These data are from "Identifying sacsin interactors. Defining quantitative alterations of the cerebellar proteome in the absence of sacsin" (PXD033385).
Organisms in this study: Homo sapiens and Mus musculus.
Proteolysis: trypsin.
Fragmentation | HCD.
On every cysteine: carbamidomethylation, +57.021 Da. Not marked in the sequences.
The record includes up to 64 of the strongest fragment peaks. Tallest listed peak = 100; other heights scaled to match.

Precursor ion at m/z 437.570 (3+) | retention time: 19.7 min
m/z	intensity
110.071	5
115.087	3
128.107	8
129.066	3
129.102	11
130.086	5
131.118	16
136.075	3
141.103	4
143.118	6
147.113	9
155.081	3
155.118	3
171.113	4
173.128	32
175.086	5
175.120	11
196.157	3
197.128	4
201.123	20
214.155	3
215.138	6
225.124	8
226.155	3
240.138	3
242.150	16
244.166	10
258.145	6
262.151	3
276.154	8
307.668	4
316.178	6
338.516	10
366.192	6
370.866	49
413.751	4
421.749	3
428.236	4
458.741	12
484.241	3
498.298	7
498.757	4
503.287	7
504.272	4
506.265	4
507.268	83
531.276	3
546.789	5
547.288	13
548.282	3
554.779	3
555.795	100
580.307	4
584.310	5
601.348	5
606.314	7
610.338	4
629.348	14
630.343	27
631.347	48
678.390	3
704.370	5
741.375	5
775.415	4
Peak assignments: 175.120 -> y1+; 531.276 -> y4+; 458.741 -> y8++; 507.268 -> y9++; 338.516 -> y9+++; 555.795 -> y10++; 370.866 -> y10+++; 606.314 -> y11++; 201.123 -> b2+; 503.287 -> b10++; 741.375 -> y6-NH3+; 498.757 -> y9-NH3++; 546.789 -> y10-H2O++; 547.288 -> y10-NH3++; 173.128 -> a2+
Best match: VTPPASRAPQMR [firm, 99%]
Modifications: none
Calculated monoisotopic mass: 1309.6925 Da
Intensity explained: 52%
Taxon: Mus musculus
Neutral mass: 1309.688 Da